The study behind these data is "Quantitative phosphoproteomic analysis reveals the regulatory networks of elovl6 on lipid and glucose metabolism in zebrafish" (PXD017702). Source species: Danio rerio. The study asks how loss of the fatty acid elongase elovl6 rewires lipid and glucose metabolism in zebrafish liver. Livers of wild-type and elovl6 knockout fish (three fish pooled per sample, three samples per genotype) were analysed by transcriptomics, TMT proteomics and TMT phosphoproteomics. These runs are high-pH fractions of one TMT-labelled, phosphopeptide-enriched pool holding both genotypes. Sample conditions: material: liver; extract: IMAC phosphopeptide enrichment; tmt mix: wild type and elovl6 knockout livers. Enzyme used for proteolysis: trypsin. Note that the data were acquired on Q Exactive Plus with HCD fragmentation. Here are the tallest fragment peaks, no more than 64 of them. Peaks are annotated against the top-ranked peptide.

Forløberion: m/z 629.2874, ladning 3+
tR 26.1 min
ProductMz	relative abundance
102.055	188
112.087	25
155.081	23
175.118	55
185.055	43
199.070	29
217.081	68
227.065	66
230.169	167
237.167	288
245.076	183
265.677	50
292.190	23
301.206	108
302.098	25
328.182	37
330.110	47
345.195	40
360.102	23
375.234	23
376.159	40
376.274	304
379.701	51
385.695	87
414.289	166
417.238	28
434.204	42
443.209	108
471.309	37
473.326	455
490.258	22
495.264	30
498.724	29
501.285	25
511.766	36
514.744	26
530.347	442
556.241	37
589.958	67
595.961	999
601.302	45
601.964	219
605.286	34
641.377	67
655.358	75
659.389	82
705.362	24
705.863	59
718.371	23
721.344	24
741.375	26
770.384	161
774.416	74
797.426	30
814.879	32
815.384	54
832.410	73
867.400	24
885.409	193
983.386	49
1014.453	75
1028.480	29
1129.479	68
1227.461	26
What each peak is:
y1 376.27
y2 473.33
y2^2+ 237.17
y3 530.35
y3^2+ 265.68
y4 659.39
y5 774.42
b1 301.21
b2 414.29
b3 471.31
b7 983.39
b9 1227.46
y4-H2O 641.38
b5-H3PO4 655.36
b6-H3PO4 770.38
b7-H3PO4 885.41
b8-H3PO4 1014.45
b9-H3PO4 1129.48
internal GP 155.08
internal DE-CO 217.08
internal DE-H2O 227.07
internal DE 245.08
internal DEG 302.10
internal DDE 360.10
immonium E 102.06
tag ion 230.17
Call: [TMT6plex]-ALGS[Phospho]DDDEDEGPK[TMT6plex] 99%
Mods: a TMT 6/10/11-plex tag on the N-terminus, phosphorylation on S4 and a TMT 6/10/11-plex tag on K13; Elemental formula: C69[13C]8H123N16[15N]2O34P; Monoisotopic mass: 1884.8396 Da; Bonds covered: 9 of 12; Protein: Protein IWS1 homolog isoform X1 (iws1, A0A8M1RRH3); Species: Danio rerio; Neutral mass: 1884.840 Da; Order not fixed by the main ion series: S4-D7